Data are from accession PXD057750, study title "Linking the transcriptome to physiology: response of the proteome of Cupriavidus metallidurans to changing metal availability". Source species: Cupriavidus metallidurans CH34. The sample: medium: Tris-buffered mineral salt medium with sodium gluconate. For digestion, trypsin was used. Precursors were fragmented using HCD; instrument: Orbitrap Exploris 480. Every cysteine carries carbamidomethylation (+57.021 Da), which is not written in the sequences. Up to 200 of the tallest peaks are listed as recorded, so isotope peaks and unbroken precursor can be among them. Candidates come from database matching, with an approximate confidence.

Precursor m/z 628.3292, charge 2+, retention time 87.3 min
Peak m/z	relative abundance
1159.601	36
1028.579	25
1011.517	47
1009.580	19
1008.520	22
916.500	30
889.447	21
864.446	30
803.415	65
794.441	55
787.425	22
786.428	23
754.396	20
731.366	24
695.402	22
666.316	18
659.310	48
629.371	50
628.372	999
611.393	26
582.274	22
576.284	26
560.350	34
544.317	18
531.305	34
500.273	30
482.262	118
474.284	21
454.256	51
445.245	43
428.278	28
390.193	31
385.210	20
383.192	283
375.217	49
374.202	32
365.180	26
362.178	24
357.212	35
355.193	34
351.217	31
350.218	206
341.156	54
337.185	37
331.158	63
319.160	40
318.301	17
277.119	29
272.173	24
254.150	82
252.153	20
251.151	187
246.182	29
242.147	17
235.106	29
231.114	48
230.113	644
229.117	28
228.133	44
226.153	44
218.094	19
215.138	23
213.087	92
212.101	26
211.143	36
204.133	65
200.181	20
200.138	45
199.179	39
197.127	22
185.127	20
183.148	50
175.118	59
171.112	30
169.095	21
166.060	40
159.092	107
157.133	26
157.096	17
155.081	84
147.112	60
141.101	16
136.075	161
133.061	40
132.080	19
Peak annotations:
y1 +N 133.061
y2 +P 230.113
y3 +T 331.158
b2 +IH 251.151
b3 +V 350.218
b5 +PI 560.350
b7 +YA 794.441
y2-H2O 212.101
y2-NH3 213.087
b9-H2O 1008.520
internal-PIYA 445.245
internal-PIYAM 576.284
imm. Y 136.075
y2+i 231.114
b2+i 252.153
Best candidate: IHVPIYAMTPN
Assignment confidence: 0.99
Modifications: none
Chemical formula: C58H90N14O15S
Calculated mass: 1254.6431 Da
Precursor error: +0.6 ppm
Bond coverage: 7 of 10
Order not shown by the fragments: I1-H2, P4-I5, Y6-A7